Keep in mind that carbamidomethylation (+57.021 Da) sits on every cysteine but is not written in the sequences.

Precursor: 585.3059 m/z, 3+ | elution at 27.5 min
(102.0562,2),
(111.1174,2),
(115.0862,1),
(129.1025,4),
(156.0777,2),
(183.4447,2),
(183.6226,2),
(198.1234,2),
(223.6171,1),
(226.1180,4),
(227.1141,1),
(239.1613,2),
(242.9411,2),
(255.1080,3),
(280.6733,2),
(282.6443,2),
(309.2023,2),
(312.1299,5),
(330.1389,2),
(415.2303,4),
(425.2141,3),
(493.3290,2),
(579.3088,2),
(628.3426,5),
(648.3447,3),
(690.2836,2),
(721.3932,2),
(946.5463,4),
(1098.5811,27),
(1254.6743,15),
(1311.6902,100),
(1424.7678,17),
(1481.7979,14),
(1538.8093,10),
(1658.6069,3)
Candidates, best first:
#1 GGTGGIGGVGGTGGVGNRAPR	high, 90%
Modified residues: none
Molecular formula: C70H120N28O25
Theoretical neutral mass: 1752.8979 Da
Precursor error: -1.2 ppm
Share of listed intensity explained: 78%
Cleavages seen: 6 of 20
Protein's organism: Homo sapiens
Neutral mass: 1752.896 Da
Ion assignments:
ion	m/z
y_12	1098.5811
y_14	1254.6743
y_15	1311.6902
y_16	1424.7678
y_17	1481.7979
y_18	1538.8093
b_5	330.1389
b_4-H2O	255.1080
b_5-H2O	312.1299
b_6-H2O	425.2141
p-H2O³⁺	579.3088

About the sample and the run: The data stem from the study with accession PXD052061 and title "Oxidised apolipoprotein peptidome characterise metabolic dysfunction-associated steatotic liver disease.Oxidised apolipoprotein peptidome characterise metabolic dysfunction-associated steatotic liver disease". Sample from Homo sapiens. The sample: material: serum. These peptides were analyzed without prior protease digestion. The data come from Q Exactive.